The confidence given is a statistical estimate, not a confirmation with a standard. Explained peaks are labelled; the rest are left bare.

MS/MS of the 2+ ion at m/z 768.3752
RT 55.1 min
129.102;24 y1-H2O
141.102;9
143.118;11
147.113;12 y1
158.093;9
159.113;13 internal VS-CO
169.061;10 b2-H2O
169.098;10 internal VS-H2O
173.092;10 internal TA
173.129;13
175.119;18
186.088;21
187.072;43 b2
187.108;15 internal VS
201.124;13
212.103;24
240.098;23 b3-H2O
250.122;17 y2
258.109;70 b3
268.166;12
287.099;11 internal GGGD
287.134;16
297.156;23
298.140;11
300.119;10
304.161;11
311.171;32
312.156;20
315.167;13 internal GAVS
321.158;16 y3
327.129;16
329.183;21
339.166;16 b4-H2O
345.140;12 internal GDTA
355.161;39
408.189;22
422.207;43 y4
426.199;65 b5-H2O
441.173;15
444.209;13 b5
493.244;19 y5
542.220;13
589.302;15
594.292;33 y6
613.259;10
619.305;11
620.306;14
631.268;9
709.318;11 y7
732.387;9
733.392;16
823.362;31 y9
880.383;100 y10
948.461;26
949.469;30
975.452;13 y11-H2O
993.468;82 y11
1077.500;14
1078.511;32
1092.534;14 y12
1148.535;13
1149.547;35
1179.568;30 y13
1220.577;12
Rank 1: EGAVSVIGGGDTATACK
Reliability: almost certain, 99%
Elemental formula: C62H106N18O25S; Calculated mass: 1534.7297 Da; Precursor mass error: +4.0 ppm; Explained intensity: 55%; Cleavages seen: 14 of 16

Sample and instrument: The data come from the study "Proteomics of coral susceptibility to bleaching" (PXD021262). Sample details: organism: Montipora capitata; material: coral tissue and skeletal matrix. Proteins were cut into peptides with trypsin. Run on Q Exactive, fragmented with HCD.